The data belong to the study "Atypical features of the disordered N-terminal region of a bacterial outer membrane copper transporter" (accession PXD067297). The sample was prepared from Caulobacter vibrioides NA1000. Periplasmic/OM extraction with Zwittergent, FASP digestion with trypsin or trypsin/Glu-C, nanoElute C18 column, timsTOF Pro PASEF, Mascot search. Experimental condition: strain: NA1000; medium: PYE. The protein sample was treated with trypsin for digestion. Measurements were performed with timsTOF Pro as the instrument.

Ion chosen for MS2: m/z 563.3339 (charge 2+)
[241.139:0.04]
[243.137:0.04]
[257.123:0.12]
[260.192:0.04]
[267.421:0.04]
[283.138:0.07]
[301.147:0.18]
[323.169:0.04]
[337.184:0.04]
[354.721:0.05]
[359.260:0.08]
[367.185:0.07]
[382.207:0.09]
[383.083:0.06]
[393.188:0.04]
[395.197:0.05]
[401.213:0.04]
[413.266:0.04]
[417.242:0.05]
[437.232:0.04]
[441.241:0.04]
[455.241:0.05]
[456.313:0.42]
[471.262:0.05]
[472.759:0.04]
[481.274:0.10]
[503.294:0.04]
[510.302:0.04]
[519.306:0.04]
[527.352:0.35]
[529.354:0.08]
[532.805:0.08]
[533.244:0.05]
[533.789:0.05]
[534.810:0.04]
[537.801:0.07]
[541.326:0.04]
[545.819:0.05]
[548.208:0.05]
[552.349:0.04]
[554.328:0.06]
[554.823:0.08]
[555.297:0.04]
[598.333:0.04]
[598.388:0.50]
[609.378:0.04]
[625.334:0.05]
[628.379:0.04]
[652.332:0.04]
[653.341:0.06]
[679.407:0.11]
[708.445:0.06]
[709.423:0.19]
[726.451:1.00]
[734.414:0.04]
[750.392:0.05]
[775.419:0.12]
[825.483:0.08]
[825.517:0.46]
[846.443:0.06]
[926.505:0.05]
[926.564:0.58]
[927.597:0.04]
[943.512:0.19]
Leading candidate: AQTVQAAPLVK
Confidence: very high
Other contenders: none in contention
PTMs: none | Theoretical neutral mass: 1124.6554 Da | Share of listed intensity explained: 61% | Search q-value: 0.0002 | Protein's organism: Caulobacter vibrioides | Measured neutral mass: 1124.653 Da | Cleavage: one end was not made by the enzyme | Residues the ladder does not order: A1-Q2, L9-K11
Peak identities:
[241.139:0.04] = ?
[243.137:0.04] = ?
[257.123:0.12] = ?
[260.192:0.04] = ?
[267.421:0.04] = ?
[283.138:0.07] = b3-H2O
[301.147:0.18] = b3
[323.169:0.04] = ?
[337.184:0.04] = ?
[354.721:0.05] = ?
[359.260:0.08] = y3
[367.185:0.07] = ?
[382.207:0.09] = b4-H2O
[383.083:0.06] = ?
[393.188:0.04] = ?
[395.197:0.05] = ?
[401.213:0.04] = ?
[413.266:0.04] = y8(2+)
[417.242:0.05] = ?
[437.232:0.04] = ?
[441.241:0.04] = ?
[455.241:0.05] = ?
[456.313:0.42] = y4
[471.262:0.05] = ?
[472.759:0.04] = ?
[481.274:0.10] = ?
[503.294:0.04] = ?
[510.302:0.04] = ?
[519.306:0.04] = y10-NH3(2+)
[527.352:0.35] = y5
[529.354:0.08] = ?
[532.805:0.08] = ?
[533.244:0.05] = ?
[533.789:0.05] = ?
[534.810:0.04] = ?
[537.801:0.07] = ?
[541.326:0.04] = ?
[545.819:0.05] = ?
[548.208:0.05] = ?
[552.349:0.04] = ?
[554.328:0.06] = precursor-H2O(2+)
[554.823:0.08] = precursor-NH3(2+)
[555.297:0.04] = ?
[598.333:0.04] = ?
[598.388:0.50] = y6
[609.378:0.04] = ?
[625.334:0.05] = ?
[628.379:0.04] = ?
[652.332:0.04] = b7-H2O
[653.341:0.06] = ?
[679.407:0.11] = ?
[708.445:0.06] = ?
[709.423:0.19] = y7-NH3
[726.451:1.00] = y7
[734.414:0.04] = ?
[750.392:0.05] = b8-NH3
[775.419:0.12] = ?
[825.483:0.08] = ?
[825.517:0.46] = y8
[846.443:0.06] = ?
[926.505:0.05] = ?
[926.564:0.58] = y9
[927.597:0.04] = ?
[943.512:0.19] = ?